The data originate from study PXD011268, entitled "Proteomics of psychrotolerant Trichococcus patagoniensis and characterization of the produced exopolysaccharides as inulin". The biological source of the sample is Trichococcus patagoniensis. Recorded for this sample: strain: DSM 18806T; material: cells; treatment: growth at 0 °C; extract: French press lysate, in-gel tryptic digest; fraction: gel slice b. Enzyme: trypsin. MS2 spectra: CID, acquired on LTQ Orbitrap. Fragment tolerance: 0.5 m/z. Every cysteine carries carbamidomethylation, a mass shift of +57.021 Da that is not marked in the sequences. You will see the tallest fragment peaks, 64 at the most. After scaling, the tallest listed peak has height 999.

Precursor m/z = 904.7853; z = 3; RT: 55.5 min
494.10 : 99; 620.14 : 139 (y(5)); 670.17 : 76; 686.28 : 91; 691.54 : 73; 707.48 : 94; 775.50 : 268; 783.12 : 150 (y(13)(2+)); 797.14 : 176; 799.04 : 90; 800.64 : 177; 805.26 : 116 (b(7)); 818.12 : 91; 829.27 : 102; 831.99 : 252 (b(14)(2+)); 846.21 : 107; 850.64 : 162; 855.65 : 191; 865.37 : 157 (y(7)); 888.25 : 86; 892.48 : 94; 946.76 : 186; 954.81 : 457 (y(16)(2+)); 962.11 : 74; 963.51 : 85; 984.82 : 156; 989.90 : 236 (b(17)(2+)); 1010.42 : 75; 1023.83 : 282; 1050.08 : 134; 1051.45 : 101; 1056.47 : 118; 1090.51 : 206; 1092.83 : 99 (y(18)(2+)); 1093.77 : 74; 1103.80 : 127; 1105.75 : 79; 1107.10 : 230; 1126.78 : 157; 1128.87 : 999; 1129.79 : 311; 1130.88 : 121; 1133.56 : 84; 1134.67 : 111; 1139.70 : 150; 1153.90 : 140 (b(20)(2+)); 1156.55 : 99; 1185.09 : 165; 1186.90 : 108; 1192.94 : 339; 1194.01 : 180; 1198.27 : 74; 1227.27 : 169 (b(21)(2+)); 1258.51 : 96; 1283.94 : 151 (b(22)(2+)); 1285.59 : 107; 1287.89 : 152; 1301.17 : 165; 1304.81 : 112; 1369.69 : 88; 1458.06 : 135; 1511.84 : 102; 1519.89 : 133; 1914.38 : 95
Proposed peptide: SNVNNYLTNQLTNWANMNNVFLK
Probability: 0.90
Alternative assignments: -
Monoisotopic mass: 2711.3126 Da
Error: +7.9 ppm
Explained intensity: 21%
Backbone bonds with an ion: 10 of 22
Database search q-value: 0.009
Species: Trichococcus patagoniensis
Observed mass: 2711.334 Da
Residues the ladder does not order: S1-N5, Y6-L7, T8-Q10, L11-W14, A15-N16, N19-V20